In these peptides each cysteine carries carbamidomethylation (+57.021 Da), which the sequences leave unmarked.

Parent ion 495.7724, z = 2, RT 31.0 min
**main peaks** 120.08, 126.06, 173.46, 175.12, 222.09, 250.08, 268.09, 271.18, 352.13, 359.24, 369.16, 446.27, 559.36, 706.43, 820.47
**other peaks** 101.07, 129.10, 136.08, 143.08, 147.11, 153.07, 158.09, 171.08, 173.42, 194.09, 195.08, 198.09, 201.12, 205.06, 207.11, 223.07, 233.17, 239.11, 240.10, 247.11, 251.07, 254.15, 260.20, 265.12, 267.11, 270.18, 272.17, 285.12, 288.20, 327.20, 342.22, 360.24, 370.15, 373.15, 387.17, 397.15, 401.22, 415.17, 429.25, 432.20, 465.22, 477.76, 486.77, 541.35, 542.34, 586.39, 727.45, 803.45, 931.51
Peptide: (ac)-QNFLSAIR
Posterior probability: 0.90
Theoretical neutral mass: 989.5294 Da
Precursor error: +0.8 ppm
Cleavages seen: 7 of 7
Source protein: DNA polymerase III, beta subunit (dnaN, D5RFT5)
Location: 8-15
Organism: Fusobacterium nucleatum
Precursor neutral mass: 989.530 Da
Stretches of unproven order: none
Interpreted peaks: 101.07 imm(Q), 120.08 imm(F), 143.08 a1, 158.09 y1-NH3, 171.08 b1, 175.12 y1, 201.12 int. LS, 267.11 b2-H2O, 268.09 b2-NH3, 271.18 y2-NH3, 285.12 b2, 288.20 y2, 342.22 y3-NH3, 359.24 y3, 415.17 b3-NH3, 429.25 y4-NH3, 432.20 b3, 446.27 y4, 486.77 p-H2O++, 541.35 y5-H2O, 542.34 y5-NH3, 559.36 y5, 706.43 y6, 803.45 y7-NH3, 820.47 y7

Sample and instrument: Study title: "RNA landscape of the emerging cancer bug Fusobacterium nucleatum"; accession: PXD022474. Sampled organism(s): Fusobacterium nucleatum subsp. nucleatum ATCC 23726. The protease here was trypsin. Mass spectrometer: Orbitrap Fusion. Fragmentation method: HCD.